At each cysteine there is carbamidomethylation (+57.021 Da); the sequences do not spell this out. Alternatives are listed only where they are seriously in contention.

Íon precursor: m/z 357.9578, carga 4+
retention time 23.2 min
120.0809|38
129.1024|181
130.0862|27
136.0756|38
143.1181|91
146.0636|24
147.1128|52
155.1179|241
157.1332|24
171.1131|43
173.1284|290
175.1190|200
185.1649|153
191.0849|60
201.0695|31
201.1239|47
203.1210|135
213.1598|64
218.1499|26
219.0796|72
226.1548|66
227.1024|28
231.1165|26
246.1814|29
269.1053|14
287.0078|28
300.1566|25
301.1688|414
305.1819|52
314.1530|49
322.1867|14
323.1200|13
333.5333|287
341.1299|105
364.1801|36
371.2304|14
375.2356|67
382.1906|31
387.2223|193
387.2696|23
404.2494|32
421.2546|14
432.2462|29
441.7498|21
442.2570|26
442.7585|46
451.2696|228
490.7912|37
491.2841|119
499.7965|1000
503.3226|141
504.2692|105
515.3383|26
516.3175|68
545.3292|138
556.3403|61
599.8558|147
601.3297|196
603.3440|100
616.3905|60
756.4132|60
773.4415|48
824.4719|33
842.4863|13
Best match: VMSIPKGNSALRR
Estimated confidence: confident, 99%
Mods: none; Elemental formula: C60H109N21O17S; Precursor error: -0.7 ppm; Backbone bonds with an ion: 7 of 12
Matched peaks: 173.1284 int(SI-28), 175.1190 y1, 191.0849 int(MS-28), 201.0695 int(MS-18), 201.1239 int(SI), 203.1210 a2, 219.0796 int(MS), 226.1548 int(PK), 231.1165 b2, 333.5333 y9(3+), 371.2304 y10(3+), 387.2223 y7(2+), 442.7585 y8-17(2+), 451.2696 y8(2+), 490.7912 y9-18(2+), 491.2841 y9-17(2+), 499.7965 y9(2+), 515.3383 y4, 556.3403 y10(2+), 599.8558 y11(2+), 756.4132 y7-17, 773.4415 y7

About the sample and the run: This sample is of Homo sapiens origin. Recorded for this sample: method: LC-MS/MS Q Exactive. Digestion enzyme: trypsin. Fragmentation: HCD.